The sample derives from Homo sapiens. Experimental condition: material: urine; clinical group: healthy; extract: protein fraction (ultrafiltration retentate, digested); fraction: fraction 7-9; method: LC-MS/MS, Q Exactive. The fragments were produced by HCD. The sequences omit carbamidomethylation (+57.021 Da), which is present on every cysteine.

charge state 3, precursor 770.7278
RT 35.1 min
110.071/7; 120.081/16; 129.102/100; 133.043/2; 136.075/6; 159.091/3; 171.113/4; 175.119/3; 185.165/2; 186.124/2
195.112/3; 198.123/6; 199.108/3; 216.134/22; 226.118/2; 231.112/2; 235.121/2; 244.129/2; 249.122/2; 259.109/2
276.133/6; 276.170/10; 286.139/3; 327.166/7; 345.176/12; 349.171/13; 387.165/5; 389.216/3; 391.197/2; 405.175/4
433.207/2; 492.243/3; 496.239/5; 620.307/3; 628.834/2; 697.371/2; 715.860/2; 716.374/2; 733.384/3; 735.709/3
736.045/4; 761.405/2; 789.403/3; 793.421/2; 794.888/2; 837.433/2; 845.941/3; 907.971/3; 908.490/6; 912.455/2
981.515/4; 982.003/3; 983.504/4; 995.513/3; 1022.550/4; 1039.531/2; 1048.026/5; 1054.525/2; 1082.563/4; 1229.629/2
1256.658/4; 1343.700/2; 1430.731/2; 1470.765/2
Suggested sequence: SKEFQLFSSPHGKDLLFKDS
Reliability: firm, 99%
Formula: C106H160N26O32
Error: -3.3 ppm
Share of listed intensity explained: 50%
Bond coverage: 13 of 19
Taxon: Homo sapiens
Precursor neutral mass: 2309.162 Da
Fragment annotation: b2 (216.13), immonium F (120.08), y3 (349.17), b3 (345.18), internal-FK (276.17), b3-H2O (327.17), immonium H (110.07), internal-FQ (276.13), b2-H2O (198.12), y4 (496.24), internal-EFQ-H2O (387.17), y18++ (1048.03), internal-EFQ (405.18), y17++ (983.50), y11 (1256.66), y9 (1022.55), b17++ (981.52), b2-NH3 (199.11), y15++ (845.94), y14++ (789.40), b16++ (907.97), b4 (492.24), b6 (733.38), internal-FQL (389.22), b5 (620.31), y11++ (628.83), b9 (1054.53), y7 (837.43), y13 (1430.73), internal-FKD (391.20), y12 (1343.70), internal-KD (244.13), b14++ (794.89), internal-GK (186.12), y13++ (715.86)